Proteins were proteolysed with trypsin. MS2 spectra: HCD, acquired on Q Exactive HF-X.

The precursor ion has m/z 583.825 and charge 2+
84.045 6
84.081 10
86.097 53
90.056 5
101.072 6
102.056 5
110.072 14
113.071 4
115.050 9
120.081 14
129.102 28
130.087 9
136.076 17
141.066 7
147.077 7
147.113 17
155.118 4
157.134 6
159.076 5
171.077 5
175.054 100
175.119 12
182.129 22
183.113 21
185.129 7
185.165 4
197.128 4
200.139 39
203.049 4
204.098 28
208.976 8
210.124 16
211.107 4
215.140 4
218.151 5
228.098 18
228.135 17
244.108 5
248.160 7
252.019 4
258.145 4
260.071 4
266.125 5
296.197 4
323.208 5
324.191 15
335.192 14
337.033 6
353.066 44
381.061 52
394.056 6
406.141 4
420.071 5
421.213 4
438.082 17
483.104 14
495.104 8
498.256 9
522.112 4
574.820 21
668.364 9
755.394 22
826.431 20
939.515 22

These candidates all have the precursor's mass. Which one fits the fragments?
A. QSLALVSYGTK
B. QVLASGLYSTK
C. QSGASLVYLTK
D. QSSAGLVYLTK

Chosen: B (QVLASGLYSTK).

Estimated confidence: 99%
Assignments: 84.045 (Imm-Q-NH3), 84.081 (Imm-K-NH3), 86.097 (Imm-L/I), 101.072 (a1), 129.102 (y1-H2O), 130.087 (y1-NH3), 136.076 (Imm-Y), 147.113 (y1), 200.139 (a2), 210.124 (b2-H2O), 211.107 (b2-NH3), 228.135 (b2), 248.160 (y2), 258.145 (SGL internal), 323.208 (b3-H2O), 324.191 (b3-NH3), 335.192 (y3), 498.256 (y4), 574.820 (precursor-H2O^2), 668.364 (y6), 755.394 (y7), 826.431 (y8), 939.515 (y9)